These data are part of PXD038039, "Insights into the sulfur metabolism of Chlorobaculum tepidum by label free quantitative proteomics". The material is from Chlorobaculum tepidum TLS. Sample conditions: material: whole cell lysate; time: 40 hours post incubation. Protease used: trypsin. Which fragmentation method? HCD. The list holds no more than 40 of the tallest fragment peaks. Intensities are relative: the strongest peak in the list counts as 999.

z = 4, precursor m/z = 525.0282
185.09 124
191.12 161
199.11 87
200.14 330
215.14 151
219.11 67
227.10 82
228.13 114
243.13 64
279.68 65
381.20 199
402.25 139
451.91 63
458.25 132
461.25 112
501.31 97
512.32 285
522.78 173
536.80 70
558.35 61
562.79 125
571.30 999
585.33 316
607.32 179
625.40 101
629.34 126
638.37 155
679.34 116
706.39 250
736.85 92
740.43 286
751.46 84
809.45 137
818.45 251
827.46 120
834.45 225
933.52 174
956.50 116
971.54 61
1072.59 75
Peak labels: 199.11 -> int(EP-CO), 227.10 -> int(EP), 243.13 -> int(LE), 279.68 -> y4++, 381.20 -> y9+++, 402.25 -> y3+, 458.25 -> y7++, 512.32 -> b4+, 522.78 -> y8++, 558.35 -> y4+, 562.79 -> y9-NH3++, 571.30 -> y9++, 625.40 -> b5+, 679.34 -> y11++, 736.85 -> y12++, 740.43 -> b6+, 809.45 -> b7-H2O+, 827.46 -> b7+, 956.50 -> b8+
Interpretation: LRLEIDSEPEELDRINR (0.99)
Share of listed intensity explained: 51%; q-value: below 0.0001; Observed mass: 2096.084 Da
Looks chimeric with: NILEHVQVP [z=2] - 215.14 -> y2+, 228.13 -> b2+, 607.32 -> b5+, 706.39 -> b6+, 834.45 -> b7+, 933.52 -> b8+